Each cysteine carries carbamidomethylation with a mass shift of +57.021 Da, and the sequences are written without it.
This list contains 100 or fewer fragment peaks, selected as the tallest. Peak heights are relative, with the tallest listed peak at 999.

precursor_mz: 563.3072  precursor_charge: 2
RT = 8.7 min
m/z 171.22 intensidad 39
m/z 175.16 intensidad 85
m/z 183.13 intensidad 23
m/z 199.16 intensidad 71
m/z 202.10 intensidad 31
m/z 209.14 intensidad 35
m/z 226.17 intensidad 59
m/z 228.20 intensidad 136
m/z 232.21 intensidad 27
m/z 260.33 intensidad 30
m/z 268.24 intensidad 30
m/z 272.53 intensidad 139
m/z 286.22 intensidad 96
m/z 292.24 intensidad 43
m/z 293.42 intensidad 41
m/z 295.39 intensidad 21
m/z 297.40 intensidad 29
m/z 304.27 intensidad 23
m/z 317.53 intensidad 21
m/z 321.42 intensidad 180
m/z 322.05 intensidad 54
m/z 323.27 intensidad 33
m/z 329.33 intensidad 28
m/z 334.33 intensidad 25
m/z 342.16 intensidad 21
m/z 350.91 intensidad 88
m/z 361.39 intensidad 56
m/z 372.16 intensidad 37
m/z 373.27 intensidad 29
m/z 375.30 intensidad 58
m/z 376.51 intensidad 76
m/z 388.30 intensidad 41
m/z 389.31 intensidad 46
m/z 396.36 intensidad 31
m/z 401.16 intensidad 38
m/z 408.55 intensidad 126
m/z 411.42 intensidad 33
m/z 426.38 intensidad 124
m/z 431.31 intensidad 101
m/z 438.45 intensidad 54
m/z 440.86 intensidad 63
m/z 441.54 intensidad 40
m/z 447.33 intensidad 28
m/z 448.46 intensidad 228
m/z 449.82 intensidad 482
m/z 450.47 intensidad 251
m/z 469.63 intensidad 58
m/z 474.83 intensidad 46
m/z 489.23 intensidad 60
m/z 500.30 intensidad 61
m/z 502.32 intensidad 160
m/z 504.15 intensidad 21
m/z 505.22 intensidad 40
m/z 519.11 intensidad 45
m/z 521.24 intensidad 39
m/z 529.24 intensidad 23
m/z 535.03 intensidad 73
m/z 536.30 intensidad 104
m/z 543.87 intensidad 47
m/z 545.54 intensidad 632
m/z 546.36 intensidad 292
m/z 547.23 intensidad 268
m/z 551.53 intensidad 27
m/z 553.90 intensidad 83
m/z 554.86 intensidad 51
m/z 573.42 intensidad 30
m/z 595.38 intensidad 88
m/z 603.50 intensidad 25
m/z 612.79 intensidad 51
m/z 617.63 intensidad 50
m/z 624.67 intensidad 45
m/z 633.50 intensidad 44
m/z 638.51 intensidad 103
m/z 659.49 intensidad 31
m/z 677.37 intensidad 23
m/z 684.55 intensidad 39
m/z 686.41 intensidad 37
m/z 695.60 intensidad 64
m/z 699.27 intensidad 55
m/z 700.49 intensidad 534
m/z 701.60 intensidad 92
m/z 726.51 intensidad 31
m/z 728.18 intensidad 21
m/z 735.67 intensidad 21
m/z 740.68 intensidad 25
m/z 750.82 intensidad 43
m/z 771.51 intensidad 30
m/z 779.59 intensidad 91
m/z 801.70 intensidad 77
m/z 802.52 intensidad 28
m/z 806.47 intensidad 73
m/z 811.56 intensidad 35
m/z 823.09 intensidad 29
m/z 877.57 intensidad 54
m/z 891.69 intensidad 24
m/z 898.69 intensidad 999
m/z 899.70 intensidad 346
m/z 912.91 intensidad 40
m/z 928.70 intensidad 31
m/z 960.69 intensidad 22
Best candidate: AGVPTPTAQAGR
Reliability: almost certain, 99%
Molecular formula: C47H80N16O16
Share of listed intensity explained: 39%
Backbone bonds with an ion: 6 of 11
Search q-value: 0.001
Source protein: Piwi-like protein Siwi (Siwi, A8D8P8)
Residues: 62-73
Taxon: Bombyx mori
Residues whose order the peaks leave open: A1-V3, P4-T5, P6-T7, Q9-A10
Annotation: y1 (175.16), b3 (228.20), y2 (232.21), y3-NH3 (286.22), y7++ (350.91), b5 (426.38), y4 (431.31), y9++ (449.82), y5 (502.32), y7 (700.49), y7 isotope (701.60), b9-NH3 (806.47), b10-NH3 (877.57), y9 (898.69), y9 isotope (899.70)

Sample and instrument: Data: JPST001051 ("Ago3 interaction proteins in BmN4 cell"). organism=Bombyx mori. Recorded for this sample: strain: BmN4; material: cell lysate; extract: anti-Ago3 immunoprecipitate. Proteolysis: trypsin. MS instrument: LTQ Orbitrap Velos | fragmentation: CID. Fragment m/z values are accurate only to about 0.5.